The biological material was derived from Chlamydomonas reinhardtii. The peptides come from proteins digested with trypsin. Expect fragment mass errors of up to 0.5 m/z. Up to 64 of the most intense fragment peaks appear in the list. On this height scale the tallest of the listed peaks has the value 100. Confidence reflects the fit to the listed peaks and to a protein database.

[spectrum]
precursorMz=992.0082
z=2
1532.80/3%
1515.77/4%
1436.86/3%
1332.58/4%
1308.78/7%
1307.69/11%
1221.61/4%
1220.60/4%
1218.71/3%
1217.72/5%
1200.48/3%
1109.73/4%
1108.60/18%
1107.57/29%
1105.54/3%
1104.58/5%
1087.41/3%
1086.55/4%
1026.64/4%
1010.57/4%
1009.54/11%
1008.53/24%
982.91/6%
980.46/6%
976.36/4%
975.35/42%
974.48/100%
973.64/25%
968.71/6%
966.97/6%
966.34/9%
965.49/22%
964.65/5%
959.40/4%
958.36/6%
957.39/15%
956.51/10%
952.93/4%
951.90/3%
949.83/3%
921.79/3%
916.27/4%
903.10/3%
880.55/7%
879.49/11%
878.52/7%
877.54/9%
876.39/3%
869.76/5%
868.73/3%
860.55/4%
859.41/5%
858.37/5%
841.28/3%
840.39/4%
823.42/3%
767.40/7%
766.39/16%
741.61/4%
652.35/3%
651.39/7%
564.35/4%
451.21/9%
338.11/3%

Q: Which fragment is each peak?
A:
338.11	y_2 +YR
451.21	y_3 +L
564.35	y_4 +I
651.39	y_5 +S
766.39	y_6 +D
879.49	y_7 +L
1008.53	y_8 +E
1107.57	y_9 +V
1220.60	y_10 +I
1307.69	y_11 +S
1436.86	y_12 +E
876.39	b_8
1104.58	b_10 +VE
1217.72	b_11 +L
1332.58	b_12 +D
1532.80	b_14 +SI
858.37	b_8-H2O
859.41	b_8-NH3
957.39	b_9-H2O
1086.55	b_10-H2O
1200.48	b_11-NH3
1515.77	b_14-NH3
652.35	y_5 isotope
767.40	y_6 isotope
860.55	b_8-NH3 isotope
880.55	y_7 isotope
1009.54	y_8 isotope
1105.54	b_10 isotope
1108.60	y_9 isotope
1218.71	b_11 isotope
1221.61	y_10 isotope
1308.78	y_11 isotope

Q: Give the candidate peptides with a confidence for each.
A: MINTSESIVELDSILYR
Assignment confidence: 99%